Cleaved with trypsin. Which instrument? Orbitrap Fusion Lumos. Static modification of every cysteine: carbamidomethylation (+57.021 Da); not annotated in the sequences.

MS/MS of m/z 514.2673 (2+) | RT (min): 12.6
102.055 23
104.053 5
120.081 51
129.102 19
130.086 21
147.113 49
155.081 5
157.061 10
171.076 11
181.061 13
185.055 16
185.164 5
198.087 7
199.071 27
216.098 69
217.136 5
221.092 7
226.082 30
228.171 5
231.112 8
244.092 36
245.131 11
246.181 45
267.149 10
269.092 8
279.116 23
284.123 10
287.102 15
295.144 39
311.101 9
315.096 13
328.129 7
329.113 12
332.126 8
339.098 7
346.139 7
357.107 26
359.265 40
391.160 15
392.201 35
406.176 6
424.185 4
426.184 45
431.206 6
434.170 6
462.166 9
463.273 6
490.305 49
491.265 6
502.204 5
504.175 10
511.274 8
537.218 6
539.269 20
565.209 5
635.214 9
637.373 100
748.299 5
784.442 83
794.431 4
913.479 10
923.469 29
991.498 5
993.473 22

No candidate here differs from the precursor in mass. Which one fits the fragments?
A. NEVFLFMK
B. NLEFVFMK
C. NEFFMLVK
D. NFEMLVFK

NEFFMLVK, listed as C.

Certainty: 99%
Fragment ions:
102.055  imm(E)
104.053  imm(M)
120.081  imm(F)
129.102  y1-H2O
130.086  y1-NH3
147.113  y1
216.098  a2
217.136  internal ML-CO
226.082  b2-H2O
228.171  y2-H2O
244.092  b2
245.131  internal ML
246.181  y2
267.149  internal FF-CO
279.116  internal FM
295.144  internal FF
359.265  y3
391.160  b3
392.201  internal FML
406.176  internal EFF-H2O
424.185  internal EFF
426.184  internal FFM
490.305  y4
491.265  internal FMLV
539.269  internal FFML
637.373  y5
784.442  y6
913.479  y7